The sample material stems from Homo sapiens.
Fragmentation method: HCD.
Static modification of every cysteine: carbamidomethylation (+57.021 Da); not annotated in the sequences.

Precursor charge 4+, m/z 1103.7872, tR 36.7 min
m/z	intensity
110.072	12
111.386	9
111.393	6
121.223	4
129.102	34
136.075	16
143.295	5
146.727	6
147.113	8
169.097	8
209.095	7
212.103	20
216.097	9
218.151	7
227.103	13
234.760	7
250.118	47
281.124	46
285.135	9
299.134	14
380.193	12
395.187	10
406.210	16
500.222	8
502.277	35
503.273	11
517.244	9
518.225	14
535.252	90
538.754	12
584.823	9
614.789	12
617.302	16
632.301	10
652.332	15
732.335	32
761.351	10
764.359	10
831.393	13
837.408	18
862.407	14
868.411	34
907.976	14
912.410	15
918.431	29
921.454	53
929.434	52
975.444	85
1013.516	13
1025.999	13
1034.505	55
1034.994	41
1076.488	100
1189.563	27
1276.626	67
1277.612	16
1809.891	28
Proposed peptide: CDPVVEEHFRRSLGKNYKEPEPAPNSVSITGSVDDHFAK
Certainty: very likely, 90%
Modified residues: only the fixed ones; Molecular formula: C192H295N55O63S; Calculated mass: 4411.1291 Da; Mass error: -2.1 ppm; From protein: Transcription cofactor vestigial-like protein 4 (VGLL4, Q14135); Location: 205-243; Protein's organism: Homo sapiens; Order not shown by the fragments: C1-E19, P20-E21, P22-A23, P24-V27, H36-F37
Peak identities: 1076.488: y10, 535.252: internal NYKE, 975.444: y9, 1276.626: y12, 1034.505: y20^2+, 921.454: y18^2+, 281.124: internal PNS-H2O, 502.277: y4, 129.102: y1-H2O, 732.335: y6, 918.431: y8, 1189.563: y11, 212.103: internal PN, 837.408: y16^2+, 617.302: y5, 406.210: internal KNY, 1277.612: b21-NH3^2+, 136.075: imm Y, 299.134: internal PNS, 1025.999: y20-NH3^2+, 227.103: internal EP, 831.393: y7, 380.193: internal PAPN, 538.754: y10^2+, 110.072: imm H, 285.135: internal HF, 169.097: internal PA, 147.113: y1, 218.151: y2